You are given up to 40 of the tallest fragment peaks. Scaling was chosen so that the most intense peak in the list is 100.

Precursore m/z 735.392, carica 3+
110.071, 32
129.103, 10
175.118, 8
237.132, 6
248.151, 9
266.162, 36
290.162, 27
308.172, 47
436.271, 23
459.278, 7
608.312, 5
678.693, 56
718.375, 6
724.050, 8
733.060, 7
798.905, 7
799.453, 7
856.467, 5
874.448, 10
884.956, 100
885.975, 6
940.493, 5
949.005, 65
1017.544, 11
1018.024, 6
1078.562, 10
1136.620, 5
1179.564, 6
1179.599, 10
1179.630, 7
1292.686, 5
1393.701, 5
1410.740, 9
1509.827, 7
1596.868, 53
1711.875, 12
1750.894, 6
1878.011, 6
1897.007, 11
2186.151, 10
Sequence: AVHKGDSVTITGFGVFEQRR
Reliability: 90%
PTMs: none | Formula: C97H154N30O29 | Theoretical neutral mass: 2203.1498 Da | Matched intensity: 85% | Bond coverage: 9 of 19 | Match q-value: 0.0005 | Neutral mass: 2203.154 Da | Order not shown by the fragments: A1-V2, T9-E17, Q18-R19
Peak labels: 110.07 = imm(H); 175.12 = y1; 266.16 = HK internal; 290.16 = b3-H2O; 308.17 = b3; 436.27 = b4; 459.28 = y3; 608.31 = b6; 678.69 = y18^3; 718.38 = y5-NH3; 874.45 = y7-NH3; 884.96 = y16^2; 940.49 = y17-NH3^2; 949.01 = y17^2; 1017.54 = y18^2; 1078.56 = y9-NH3; 1179.60 = y10-NH3; 1292.69 = y11-NH3; 1393.70 = y12-NH3; 1410.74 = y12; 1509.83 = y13; 1596.87 = y14; 1711.88 = y15; 1750.89 = y16-H2O; 1897.01 = y17

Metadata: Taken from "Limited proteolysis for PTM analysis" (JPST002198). Cleaved with trypsin. The instrument used was TripleTOF 5600.